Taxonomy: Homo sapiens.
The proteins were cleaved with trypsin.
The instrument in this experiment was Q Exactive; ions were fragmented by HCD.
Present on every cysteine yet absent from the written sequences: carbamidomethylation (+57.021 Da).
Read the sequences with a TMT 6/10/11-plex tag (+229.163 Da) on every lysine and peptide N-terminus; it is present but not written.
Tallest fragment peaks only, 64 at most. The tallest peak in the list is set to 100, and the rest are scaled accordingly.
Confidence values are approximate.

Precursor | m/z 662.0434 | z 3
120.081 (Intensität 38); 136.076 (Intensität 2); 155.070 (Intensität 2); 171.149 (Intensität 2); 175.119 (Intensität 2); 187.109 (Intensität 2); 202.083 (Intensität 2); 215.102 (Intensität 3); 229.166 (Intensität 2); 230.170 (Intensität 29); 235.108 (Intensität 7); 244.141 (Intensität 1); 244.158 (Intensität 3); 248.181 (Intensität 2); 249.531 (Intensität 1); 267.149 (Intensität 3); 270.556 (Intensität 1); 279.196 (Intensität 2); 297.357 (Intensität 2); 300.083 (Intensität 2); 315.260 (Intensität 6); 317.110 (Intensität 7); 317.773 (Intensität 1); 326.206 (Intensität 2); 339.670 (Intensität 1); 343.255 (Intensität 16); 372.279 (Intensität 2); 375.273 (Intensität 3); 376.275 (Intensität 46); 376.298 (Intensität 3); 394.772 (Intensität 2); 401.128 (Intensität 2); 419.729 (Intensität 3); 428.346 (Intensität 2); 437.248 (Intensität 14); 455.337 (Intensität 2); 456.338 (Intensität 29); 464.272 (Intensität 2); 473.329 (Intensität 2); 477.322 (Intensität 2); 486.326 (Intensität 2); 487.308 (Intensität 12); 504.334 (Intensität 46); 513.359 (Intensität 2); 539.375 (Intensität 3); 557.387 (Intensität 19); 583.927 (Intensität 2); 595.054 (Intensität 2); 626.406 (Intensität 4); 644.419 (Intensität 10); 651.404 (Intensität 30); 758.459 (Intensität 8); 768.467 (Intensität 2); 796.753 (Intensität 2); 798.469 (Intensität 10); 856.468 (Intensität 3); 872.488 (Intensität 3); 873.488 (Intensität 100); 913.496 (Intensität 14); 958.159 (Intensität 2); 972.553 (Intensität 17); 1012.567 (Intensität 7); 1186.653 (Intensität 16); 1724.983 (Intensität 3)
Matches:
#1 LLTSNDVVDFFQK (confidence 0.99)
Mods: only the fixed ones | Chemical formula: C86[13C]8H148N18[15N]2O26 | Monoisotopic mass: 1983.1083 Da | Cleavages seen: 12 of 12 | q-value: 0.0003 | Protein's organism: Homo sapiens | Observed mass: 1983.108 Da | Order not shown by the fragments: none
Interpreted peaks: 120.081: imm(F), 187.109: internal DV-CO, 202.083: internal SN, 215.102: internal DV, 230.170: cleaved tag, 244.158: y2-NH3++, 315.260: a1+, 317.110: internal SND, 326.206: y3++, 343.255: b1+, 376.275: y1+, 428.346: a2+, 456.338: b2+, 486.326: y2-H2O+, 487.308: y2-NH3+, 504.334: y2+, 539.375: b3-H2O+, 557.387: b3+, 626.406: b4-H2O+, 644.419: b4+, 651.404: y3+, 758.459: b5+, 798.469: y4+, 856.468: b6-NH3+, 873.488: b6+, 913.496: y5+, 972.553: b7+, 1012.567: y6+, 1186.653: b9+